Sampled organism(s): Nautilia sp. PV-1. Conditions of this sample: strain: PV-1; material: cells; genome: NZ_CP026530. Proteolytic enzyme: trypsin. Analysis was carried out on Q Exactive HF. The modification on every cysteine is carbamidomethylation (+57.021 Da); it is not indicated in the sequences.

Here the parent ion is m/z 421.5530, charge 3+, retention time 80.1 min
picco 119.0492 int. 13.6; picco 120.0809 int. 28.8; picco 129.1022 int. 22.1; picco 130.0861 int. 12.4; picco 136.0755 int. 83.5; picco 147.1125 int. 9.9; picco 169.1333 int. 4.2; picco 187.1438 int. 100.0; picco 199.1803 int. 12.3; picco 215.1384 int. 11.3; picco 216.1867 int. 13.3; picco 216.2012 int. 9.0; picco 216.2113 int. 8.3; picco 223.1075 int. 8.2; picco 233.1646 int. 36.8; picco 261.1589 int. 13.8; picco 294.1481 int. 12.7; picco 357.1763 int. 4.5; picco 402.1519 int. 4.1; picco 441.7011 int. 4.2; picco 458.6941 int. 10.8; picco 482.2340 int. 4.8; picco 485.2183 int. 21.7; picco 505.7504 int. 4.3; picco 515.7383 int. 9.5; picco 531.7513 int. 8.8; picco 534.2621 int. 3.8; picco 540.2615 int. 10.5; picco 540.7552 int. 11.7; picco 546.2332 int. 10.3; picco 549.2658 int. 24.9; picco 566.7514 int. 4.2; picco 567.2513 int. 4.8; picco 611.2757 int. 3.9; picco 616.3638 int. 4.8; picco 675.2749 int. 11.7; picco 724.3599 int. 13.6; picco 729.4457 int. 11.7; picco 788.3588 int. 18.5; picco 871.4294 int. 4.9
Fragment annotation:
| m/z | ion |
|---|---|
| 147.1125 | y1 |
| 294.1481 | y2 |
| 546.2332 | y4 |
| 675.2749 | y5 |
| 788.3588 | y6 |
| 215.1384 | b2 |
| 129.1022 | y1-H2O |
| 130.0861 | y1-NH3 |
| 482.2340 | y4-CH4SO |
| 611.2757 | y5-CH4SO |
| 724.3599 | y6-CH4SO |
| 871.4294 | y7-CH4SO |
| 187.1438 | a2 |
| 120.0809 | immonium F |
Match: TILFIEHDM(ox)K
Reliability: 0.99
Other contenders: -
Modified residues: oxidation on M9
Formula: C57H91N13O17S
Error: -0.4 ppm
Bonds covered: 6 of 9
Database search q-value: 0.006
Stretches of unproven order: T1-I2, L3-F4, H7-D8